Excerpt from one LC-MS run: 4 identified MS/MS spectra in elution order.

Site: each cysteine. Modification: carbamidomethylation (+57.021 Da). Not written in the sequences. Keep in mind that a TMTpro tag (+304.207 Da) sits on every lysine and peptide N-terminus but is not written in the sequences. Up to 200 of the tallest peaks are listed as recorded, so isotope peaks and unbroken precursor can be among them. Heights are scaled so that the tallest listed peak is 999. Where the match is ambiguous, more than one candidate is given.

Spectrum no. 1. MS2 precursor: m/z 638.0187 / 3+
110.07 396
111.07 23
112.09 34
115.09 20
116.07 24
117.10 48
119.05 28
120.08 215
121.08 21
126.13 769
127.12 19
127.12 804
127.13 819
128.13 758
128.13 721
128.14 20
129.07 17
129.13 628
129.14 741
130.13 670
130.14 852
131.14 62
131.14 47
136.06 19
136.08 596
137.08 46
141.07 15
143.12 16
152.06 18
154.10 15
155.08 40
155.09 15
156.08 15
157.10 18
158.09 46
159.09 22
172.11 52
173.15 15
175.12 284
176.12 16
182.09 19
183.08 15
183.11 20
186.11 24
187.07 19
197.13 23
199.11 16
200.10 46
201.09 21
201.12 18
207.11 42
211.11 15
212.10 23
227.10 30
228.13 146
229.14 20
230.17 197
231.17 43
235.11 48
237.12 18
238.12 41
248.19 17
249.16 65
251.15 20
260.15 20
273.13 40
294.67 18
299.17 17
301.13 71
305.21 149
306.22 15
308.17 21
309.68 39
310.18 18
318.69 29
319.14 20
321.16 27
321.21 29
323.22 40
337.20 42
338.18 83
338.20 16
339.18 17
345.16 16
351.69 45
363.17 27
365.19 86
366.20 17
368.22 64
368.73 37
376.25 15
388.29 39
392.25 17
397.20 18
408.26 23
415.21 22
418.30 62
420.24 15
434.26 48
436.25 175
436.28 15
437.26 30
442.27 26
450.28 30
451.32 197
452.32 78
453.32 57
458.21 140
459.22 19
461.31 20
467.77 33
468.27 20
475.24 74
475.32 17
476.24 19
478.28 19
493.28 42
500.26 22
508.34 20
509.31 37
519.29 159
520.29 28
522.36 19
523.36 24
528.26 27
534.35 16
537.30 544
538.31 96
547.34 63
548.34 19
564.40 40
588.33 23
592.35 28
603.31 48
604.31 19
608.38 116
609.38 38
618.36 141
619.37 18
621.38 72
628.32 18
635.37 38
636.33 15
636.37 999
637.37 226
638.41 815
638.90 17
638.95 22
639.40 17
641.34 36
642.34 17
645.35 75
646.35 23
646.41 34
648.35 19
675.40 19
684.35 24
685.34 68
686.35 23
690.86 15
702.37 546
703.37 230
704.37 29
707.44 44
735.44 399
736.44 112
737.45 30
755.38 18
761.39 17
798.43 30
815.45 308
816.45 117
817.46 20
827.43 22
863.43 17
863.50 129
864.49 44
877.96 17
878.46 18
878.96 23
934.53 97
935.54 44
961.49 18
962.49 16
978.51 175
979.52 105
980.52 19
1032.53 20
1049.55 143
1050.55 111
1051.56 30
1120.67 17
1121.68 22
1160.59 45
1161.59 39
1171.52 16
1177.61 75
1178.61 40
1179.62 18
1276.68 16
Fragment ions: 175.12 -> y1, 338.18 -> y2, 475.24 -> y3, 238.12 -> y3 2+, 588.33 -> y4, 294.67 -> y4 2+, 645.35 -> y5, 702.37 -> y6, 351.69 -> y6 2+, 815.45 -> y7, 978.51 -> y8, 1049.55 -> y9, 1177.61 -> y10, 1276.68 -> y11, 436.25 -> b1, 537.30 -> b2, 636.37 -> b3, 735.44 -> b4, 863.50 -> b5, 934.53 -> b6, 158.09 -> y1-NH3, 321.16 -> y2-NH3, 458.21 -> y3-NH3, 628.32 -> y5-NH3, 685.34 -> y6-NH3, 798.43 -> y7-NH3, 961.49 -> y8-NH3, 1032.53 -> y9-NH3, 1160.59 -> y10-NH3, 519.29 -> b2-H2O, 618.36 -> b3-H2O, 408.26 -> a1, 509.31 -> a2, 608.38 -> a3, 707.44 -> a4, 172.11 -> internal QA-CO, 183.11 -> internal TV-H2O, 200.10 -> internal QA, 201.12 -> internal TV, 207.11 -> internal AY-CO, 228.13 -> internal VQ, 235.11 -> internal AY, 251.15 -> internal IH, 273.13 -> internal HY-CO, 299.17 -> internal VQA, 301.13 -> internal HY, 308.17 -> internal GIH, 363.17 -> internal QAY, 365.19 -> internal GGIH, 110.07 -> Imm-H, 112.09 -> Imm-R-NH3, 136.08 -> Imm-Y, 305.21 -> whole tag, 126.13 -> tag reporter, 127.12 -> tag reporter, 127.12 -> tag reporter, 127.13 -> tag reporter, 128.13 -> tag reporter, 128.13 -> tag reporter, 128.14 -> tag reporter, 129.13 -> tag reporter, 129.14 -> tag reporter, 130.13 -> tag reporter, 130.14 -> tag reporter, 131.14 -> tag reporter, 131.14 -> tag reporter, 111.07 -> Imm-H isotope, 137.08 -> Imm-Y isotope, 176.12 -> y1 isotope, 229.14 -> internal VQ isotope, 306.22 -> whole tag isotope, 339.18 -> y2 isotope, 366.20 -> internal GGIH isotope, 437.26 -> b1 isotope, 459.22 -> y3-NH3 isotope, 476.24 -> y3 isotope, 520.29 -> b2-H2O isotope, 538.31 -> b2 isotope, 609.38 -> a3 isotope, 619.37 -> b3-H2O isotope, 637.37 -> b3 isotope, 646.35 -> y5 isotope, 686.35 -> y6-NH3 isotope, 703.37 -> y6 isotope, 704.37 -> y6 2nd isotope, 736.44 -> b4 isotope, 737.45 -> b4 2nd isotope, 816.45 -> y7 isotope, 817.46 -> y7 2nd isotope, 864.49 -> b5 isotope, 935.54 -> b6 isotope, 962.49 -> y8-NH3 isotope, 979.52 -> y8 isotope, 980.52 -> y8 2nd isotope, 1050.55 -> y9 isotope, 1051.56 -> y9 2nd isotope, 1161.59 -> y10-NH3 isotope, 1178.61 -> y10 isotope, 1179.62 -> y10 2nd isotope
Top candidate: MTVVQAYIGGIHYR (confidence 99%)
Intensity explained: 80% | Source protein: Plasma membrane calcium-transporting ATPase 4 (ATP2B4, P23634) | Residues: 475-488

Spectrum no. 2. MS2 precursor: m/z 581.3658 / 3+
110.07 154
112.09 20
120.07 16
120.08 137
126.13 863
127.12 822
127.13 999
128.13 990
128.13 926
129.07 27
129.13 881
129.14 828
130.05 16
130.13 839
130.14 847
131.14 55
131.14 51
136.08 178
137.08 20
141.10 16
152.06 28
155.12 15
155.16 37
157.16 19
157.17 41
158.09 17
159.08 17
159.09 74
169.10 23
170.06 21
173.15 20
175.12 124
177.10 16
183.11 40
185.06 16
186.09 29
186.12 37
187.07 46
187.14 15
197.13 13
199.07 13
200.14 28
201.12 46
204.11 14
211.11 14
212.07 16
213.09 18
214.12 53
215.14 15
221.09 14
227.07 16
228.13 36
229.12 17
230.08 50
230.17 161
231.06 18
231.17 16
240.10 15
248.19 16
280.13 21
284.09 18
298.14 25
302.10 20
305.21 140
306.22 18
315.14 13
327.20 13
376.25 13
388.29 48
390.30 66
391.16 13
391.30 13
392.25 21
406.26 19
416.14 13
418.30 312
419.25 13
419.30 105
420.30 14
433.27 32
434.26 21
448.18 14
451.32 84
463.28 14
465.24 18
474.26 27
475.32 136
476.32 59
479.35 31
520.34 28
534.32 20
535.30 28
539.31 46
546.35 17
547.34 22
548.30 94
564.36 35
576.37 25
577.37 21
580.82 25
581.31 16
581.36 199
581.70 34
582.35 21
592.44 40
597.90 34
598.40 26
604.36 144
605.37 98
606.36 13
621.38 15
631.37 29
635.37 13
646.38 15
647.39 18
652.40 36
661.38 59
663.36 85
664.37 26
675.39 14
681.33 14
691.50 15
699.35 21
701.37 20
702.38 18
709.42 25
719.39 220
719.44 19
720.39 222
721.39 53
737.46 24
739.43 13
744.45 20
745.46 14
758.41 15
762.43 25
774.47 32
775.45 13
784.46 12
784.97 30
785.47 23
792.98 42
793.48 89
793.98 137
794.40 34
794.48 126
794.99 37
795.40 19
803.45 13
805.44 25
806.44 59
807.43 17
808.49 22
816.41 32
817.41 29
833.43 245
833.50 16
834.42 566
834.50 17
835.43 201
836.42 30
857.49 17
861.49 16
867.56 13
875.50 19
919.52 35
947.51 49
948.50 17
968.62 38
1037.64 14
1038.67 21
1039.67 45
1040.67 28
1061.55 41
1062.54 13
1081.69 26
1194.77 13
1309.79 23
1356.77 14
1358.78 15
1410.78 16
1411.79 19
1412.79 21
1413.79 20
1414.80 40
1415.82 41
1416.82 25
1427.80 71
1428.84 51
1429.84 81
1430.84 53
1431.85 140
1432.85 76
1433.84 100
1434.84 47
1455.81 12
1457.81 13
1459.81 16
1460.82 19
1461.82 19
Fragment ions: 175.12 -> y1, 867.56 -> y4, 968.62 -> y5, 597.90 -> y7 2+, 433.27 -> b1, 548.30 -> b2, 661.38 -> b3, 774.47 -> b4, 158.09 -> y1-NH3, 737.46 -> y3-NH3, 857.49 -> b5-H2O, 581.36 -> precursor 3+, 112.09 -> Imm-R-NH3, 120.08 -> Imm-F, 305.21 -> whole tag, 126.13 -> tag reporter, 127.12 -> tag reporter, 127.13 -> tag reporter, 128.13 -> tag reporter, 128.13 -> tag reporter, 129.13 -> tag reporter, 129.14 -> tag reporter, 130.13 -> tag reporter, 130.14 -> tag reporter, 131.14 -> tag reporter, 131.14 -> tag reporter, 306.22 -> whole tag isotope, 581.70 -> precursor 3+ isotope, 598.40 -> y7 2+ isotope
Top candidate: QDILTIFKR (confidence 85%)
Intensity explained: 56% | Source protein: ADP-ribosylation factor GTPase-activating protein 3 (ARFGAP3, Q9NP61) | Residues: 7-15

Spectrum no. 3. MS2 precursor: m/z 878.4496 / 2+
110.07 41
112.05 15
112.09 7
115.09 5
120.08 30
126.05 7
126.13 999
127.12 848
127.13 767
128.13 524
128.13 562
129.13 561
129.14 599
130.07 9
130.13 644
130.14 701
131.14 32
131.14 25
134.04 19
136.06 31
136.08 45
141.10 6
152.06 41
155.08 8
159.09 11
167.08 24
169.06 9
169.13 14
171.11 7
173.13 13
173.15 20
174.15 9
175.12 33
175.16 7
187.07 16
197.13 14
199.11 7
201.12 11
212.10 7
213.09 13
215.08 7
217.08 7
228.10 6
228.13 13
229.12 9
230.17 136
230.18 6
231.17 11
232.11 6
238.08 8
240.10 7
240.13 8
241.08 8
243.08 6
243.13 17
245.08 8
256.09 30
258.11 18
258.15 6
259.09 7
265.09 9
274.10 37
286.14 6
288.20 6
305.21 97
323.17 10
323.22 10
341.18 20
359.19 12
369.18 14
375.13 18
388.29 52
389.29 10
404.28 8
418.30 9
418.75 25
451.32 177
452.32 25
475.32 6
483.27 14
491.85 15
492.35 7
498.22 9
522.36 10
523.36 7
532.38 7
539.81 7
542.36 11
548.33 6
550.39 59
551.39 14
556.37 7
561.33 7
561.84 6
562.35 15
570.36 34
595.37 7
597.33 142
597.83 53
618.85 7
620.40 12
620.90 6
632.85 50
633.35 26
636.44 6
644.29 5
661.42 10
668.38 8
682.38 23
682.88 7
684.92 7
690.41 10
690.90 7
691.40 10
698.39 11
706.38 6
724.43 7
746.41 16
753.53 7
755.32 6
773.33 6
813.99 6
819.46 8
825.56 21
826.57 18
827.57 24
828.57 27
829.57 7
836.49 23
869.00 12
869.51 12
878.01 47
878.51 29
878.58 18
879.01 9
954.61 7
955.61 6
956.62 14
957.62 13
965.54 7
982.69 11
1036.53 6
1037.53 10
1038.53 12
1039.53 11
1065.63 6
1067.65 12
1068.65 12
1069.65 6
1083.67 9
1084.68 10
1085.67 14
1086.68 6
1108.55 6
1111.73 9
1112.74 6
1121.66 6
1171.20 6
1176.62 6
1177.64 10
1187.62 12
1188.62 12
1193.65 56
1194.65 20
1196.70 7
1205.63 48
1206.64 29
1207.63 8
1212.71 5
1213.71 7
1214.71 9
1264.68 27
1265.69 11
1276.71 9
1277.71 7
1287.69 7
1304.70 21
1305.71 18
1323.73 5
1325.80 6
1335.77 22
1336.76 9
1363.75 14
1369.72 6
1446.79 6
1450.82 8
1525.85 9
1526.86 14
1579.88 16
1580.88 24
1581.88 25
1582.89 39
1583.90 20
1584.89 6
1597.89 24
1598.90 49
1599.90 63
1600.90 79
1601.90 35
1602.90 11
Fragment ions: 265.09 -> y2, 836.49 -> b4, 965.54 -> b5, 539.81 -> b6 2+, 1193.65 -> b7, 597.33 -> b7 2+, 1264.68 -> b8, 632.85 -> b8 2+, 1363.75 -> b9, 682.38 -> b9 2+, 746.41 -> b10 2+, 375.13 -> y3-H2O, 1176.62 -> b7-NH3, 112.09 -> Imm-R-NH3, 120.08 -> Imm-F, 305.21 -> whole tag, 126.13 -> tag reporter, 127.12 -> tag reporter, 127.13 -> tag reporter, 128.13 -> tag reporter, 128.13 -> tag reporter, 129.13 -> tag reporter, 129.14 -> tag reporter, 130.13 -> tag reporter, 130.14 -> tag reporter, 131.14 -> tag reporter, 131.14 -> tag reporter, 597.83 -> b7 2+ isotope, 633.35 -> b8 2+ isotope, 682.88 -> b9 2+ isotope, 1194.65 -> b7 isotope, 1265.69 -> b8 isotope
Top candidate: RFLDELDAVQMD (confidence 90%)
Intensity explained: 72% | Source protein: DNA-directed RNA polymerases I and III subunit RPAC1 (POLR1C, O15160) | Residues: 335-346

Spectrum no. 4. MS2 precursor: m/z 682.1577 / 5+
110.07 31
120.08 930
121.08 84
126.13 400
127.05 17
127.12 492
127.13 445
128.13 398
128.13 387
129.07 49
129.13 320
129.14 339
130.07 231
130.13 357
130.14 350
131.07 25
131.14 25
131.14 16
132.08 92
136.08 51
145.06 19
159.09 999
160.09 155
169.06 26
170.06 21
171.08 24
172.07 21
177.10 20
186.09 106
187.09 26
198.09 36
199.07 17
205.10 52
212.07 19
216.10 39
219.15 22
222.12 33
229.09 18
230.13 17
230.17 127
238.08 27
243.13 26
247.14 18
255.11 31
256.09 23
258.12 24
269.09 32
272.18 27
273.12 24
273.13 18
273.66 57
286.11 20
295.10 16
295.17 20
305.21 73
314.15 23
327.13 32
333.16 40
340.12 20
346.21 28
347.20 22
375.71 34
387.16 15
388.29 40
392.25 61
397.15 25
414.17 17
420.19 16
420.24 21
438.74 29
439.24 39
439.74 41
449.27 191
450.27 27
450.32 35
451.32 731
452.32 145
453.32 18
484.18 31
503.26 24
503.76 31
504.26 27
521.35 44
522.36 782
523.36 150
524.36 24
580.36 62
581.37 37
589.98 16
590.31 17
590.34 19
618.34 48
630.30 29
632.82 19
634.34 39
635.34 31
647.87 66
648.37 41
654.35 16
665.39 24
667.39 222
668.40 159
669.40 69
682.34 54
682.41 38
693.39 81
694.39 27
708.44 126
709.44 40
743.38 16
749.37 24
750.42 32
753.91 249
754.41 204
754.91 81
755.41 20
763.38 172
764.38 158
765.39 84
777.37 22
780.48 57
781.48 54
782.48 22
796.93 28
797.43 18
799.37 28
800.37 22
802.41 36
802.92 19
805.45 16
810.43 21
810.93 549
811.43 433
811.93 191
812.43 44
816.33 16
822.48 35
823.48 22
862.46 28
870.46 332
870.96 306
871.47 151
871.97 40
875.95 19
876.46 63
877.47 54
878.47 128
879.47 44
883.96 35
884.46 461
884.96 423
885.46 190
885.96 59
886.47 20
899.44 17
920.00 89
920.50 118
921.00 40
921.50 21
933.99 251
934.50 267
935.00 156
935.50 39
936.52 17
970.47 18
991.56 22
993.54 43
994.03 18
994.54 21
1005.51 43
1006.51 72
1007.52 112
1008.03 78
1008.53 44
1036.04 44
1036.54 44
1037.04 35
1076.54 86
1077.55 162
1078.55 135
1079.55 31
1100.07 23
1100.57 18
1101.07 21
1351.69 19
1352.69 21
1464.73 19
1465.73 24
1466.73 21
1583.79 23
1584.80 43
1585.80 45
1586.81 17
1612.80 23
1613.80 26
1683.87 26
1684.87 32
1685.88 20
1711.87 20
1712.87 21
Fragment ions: 451.32 -> y1, 522.36 -> y2, 708.44 -> y3, 822.48 -> y4, 936.52 -> y5, 993.54 -> y6, 392.25 -> b1, 449.27 -> b2, 693.39 -> b4, 750.42 -> b5, 878.47 -> b6, 991.56 -> b7, 647.87 -> b9 2+, 753.91 -> b11 2+, 810.93 -> b12 2+, 884.46 -> b13 2+, 933.99 -> b14 2+, 1007.52 -> b15 2+, 1036.04 -> b16 2+, 1100.07 -> b17 2+, 346.21 -> y3-NH3 2+, 805.45 -> y4-NH3, 802.41 -> b12-NH3 2+, 875.95 -> b13-NH3 2+, 665.39 -> a4, 127.05 -> internal SG-H2O, 129.07 -> internal GA, 145.06 -> internal SG, 172.07 -> internal GN, 177.10 -> internal FG-CO, 186.09 -> internal GQ, 198.09 -> internal QS-H2O, 205.10 -> internal FG, 216.10 -> internal QS, 219.15 -> internal FV-CO, 229.09 -> internal NN, 230.13 -> internal WA-CO, 247.14 -> internal FV, 255.11 -> internal GQS-H2O, 258.12 -> internal WA, 273.12 -> internal GQS, 286.11 -> internal GNN, 327.13 -> internal PDN, 333.16 -> internal FGQ, 420.19 -> internal FGQS, 120.08 -> Imm-F, 159.09 -> Imm-W, 305.21 -> whole tag, 126.13 -> tag reporter, 127.12 -> tag reporter, 127.13 -> tag reporter, 128.13 -> tag reporter, 128.13 -> tag reporter, 129.13 -> tag reporter, 129.14 -> tag reporter, 130.13 -> tag reporter, 130.14 -> tag reporter, 131.14 -> tag reporter, 131.14 -> tag reporter, 121.08 -> Imm-F isotope, 160.09 -> Imm-W isotope, 450.27 -> b2 isotope, 452.32 -> y1 isotope, 453.32 -> y1 2nd isotope, 523.36 -> y2 isotope, 524.36 -> y2 2nd isotope, 648.37 -> b9 2+ isotope, 694.39 -> b4 isotope, 709.44 -> y3 isotope, 754.41 -> b11 2+ isotope, 754.91 -> b11 2+ 2nd isotope, 755.41 -> b11 2+ 3rd isotope, 802.92 -> b12-NH3 2+ isotope, 811.43 -> b12 2+ isotope, 811.93 -> b12 2+ 2nd isotope, 812.43 -> b12 2+ 3rd isotope, 823.48 -> y4 isotope, 879.47 -> b6 isotope, 884.96 -> b13 2+ isotope, 885.46 -> b13 2+ 2nd isotope, 885.96 -> b13 2+ 3rd isotope, 934.50 -> b14 2+ isotope, 935.00 -> b14 2+ 2nd isotope, 935.50 -> b14 2+ 3rd isotope, 994.54 -> y6 isotope, 1008.03 -> b15 2+ isotope, 1008.53 -> b15 2+ 2nd isotope, 1036.54 -> b16 2+ isotope, 1037.04 -> b16 2+ 2nd isotope, 1100.57 -> b17 2+ isotope, 1101.07 -> b17 2+ 2nd isotope
Top candidate: SGPFGQIFRPDNFVFGQSGAGNNWAK (confidence 99%)
Intensity explained: 71%
Looks chimeric with: DVDEIEAWISEK, 3+, precursor 681.37. Ions: 580.36 -> y2, 634.34 -> b3, 667.39 -> y3, 763.38 -> b4, 780.48 -> y4, 876.46 -> b5, 1005.51 -> b6, 1076.54 -> b7

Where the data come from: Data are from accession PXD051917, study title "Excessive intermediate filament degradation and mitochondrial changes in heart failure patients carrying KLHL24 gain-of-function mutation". Organism of origin: Homo sapiens. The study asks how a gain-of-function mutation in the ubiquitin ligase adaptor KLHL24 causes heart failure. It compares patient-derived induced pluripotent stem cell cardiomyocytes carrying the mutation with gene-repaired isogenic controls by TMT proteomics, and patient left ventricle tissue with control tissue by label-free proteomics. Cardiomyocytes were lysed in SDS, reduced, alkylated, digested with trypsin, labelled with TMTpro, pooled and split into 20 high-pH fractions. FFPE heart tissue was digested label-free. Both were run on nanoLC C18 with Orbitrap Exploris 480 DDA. Digestion enzyme: trypsin. The fragmentation method was HCD, and the measurements were made on Orbitrap Exploris 480.